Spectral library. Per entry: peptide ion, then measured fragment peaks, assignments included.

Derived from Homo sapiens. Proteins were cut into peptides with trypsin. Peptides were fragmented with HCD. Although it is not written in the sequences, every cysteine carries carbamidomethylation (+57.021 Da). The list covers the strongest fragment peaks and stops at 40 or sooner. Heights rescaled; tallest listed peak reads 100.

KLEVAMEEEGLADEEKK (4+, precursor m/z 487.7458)
120.082 37
129.103 66 y1-H2O
130.087 14 y1-NH3
136.077 33
143.119 13
147.113 28 y1
157.134 34
158.093 17
175.120 13
187.108 13
241.083 31
243.134 13 LE internal
275.209 28 y2
371.229 25 b3
401.213 29 b7²⁺
428.855 72
445.237 37 y8²⁺
446.865 44
468.630 15
470.301 56 b4
479.261 13
500.749 14 y9-H2O²⁺
516.750 15
517.262 14
533.295 31 y4
541.336 100 b5
565.275 44 y10-H2O²⁺
581.271 15
581.777 30
620.790 15
629.792 32 y11-H2O²⁺
630.295 34 y11-H2O²⁺ iso1
637.811 32
638.805 46 y11²⁺
648.324 42 y5
672.378 31 b6
704.825 15
719.359 79 y6
790.211 34
889.462 35 y8
Assignment confidence: 0.99

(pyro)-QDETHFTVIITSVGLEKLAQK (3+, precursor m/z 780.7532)
110.072 6 immonium H
119.660 4
120.081 5 immonium F
129.102 12 y1-H2O
130.086 7 y1-NH3
147.113 8 y1
165.610 6
171.077 6
186.388 5
240.135 8
258.144 10 y2-NH3
262.506 6
310.215 8
431.998 32
436.655 7
443.774 11 y8²⁺
459.287 9 y4
541.332 10
588.390 9
594.216 13 b5
716.432 11 y6
741.284 15 b6
778.347 9
824.330 12 b7-H2O
829.506 9 y7
842.324 16 b7
886.533 59 y8
923.389 39 b8-H2O
941.404 57 b8
942.395 25
985.601 9 y9
986.602 11 y9 iso1
1054.481 100 b9
1056.483 10
1072.630 13 y10
1167.572 12 b10
1173.672 10 y11
1749.056 9
Assignment confidence: 0.99

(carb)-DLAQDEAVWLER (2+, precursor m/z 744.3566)
111.240 7
120.081 13
129.102 13
136.076 5
143.118 5
155.082 5
157.133 7 LA-CO internal
175.119 39 y1
185.128 6 LA internal
201.123 6
207.207 5
226.119 9
229.119 8
244.128 5 a2
261.159 5
272.124 85 b2
284.008 6
297.157 8
300.061 8
301.058 6
304.161 12 y2
325.149 6 b3-H2O
343.161 27 b3
373.134 6 QDE internal
375.731 5
417.245 36 y3
456.294 9
492.618 6
564.278 7 y9-H2O²⁺
589.310 20
603.324 100 y4
655.349 7
702.394 30 y5
773.430 27 y6
902.480 24 y7
903.472 6
1017.502 26 y8
1018.492 7
1145.555 26 y9
1225.761 9
Assignment confidence: 0.99